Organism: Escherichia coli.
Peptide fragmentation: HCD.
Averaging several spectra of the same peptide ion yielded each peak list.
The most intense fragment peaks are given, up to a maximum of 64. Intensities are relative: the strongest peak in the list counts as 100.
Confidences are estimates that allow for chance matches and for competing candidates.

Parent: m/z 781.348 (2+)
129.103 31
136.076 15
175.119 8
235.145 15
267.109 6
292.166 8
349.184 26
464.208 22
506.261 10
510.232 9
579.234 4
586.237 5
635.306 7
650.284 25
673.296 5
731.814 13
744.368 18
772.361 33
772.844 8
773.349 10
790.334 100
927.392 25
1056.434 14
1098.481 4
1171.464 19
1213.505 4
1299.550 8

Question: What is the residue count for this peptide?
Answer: The peptide is 13 residues long.

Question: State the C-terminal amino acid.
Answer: R = arginine.

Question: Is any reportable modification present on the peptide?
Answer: No, there is none to report.

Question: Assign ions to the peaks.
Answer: [(790.334, "y7"), (772.361, "b6"), (349.184, "y3"), (650.284, "y11²⁺"), (927.392, "y8"), (464.208, "y4"), (1171.464, "y10"), (744.368, "a6"), (235.145, "a2"), (136.076, "imm Y"), (1056.434, "y9"), (731.814, "y12²⁺"), (506.261, "b4"), (773.349, "precursor-NH3²⁺+i"), (510.232, "KDEH internal"), (292.166, "YK internal"), (175.119, "y1"), (1299.550, "y11"), (772.844, "precursor-NH3²⁺"), (635.306, "b5"), (267.109, "EH internal"), (586.237, "y10²⁺"), (1213.505, "b10"), (1098.481, "b9"), (579.234, "y5")]

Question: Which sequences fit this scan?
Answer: VYKDEHPNDDSSR
Est. probability: 0.99

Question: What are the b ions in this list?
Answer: b4, b5, b6, b9 and b10.

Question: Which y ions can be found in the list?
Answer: y1, y3, y4, y5, y7, y8, y9, y10, y11 and y12.

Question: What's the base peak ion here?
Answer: m/z 790.334 is labelled y7, which refers to the last 7 residues (PNDDSSR), charge 1+.

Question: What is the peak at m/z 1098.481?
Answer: Ion: b9. m/z: 1098.481. Corresponds to the first 9 residues (VYKDEHPND), charge 1+.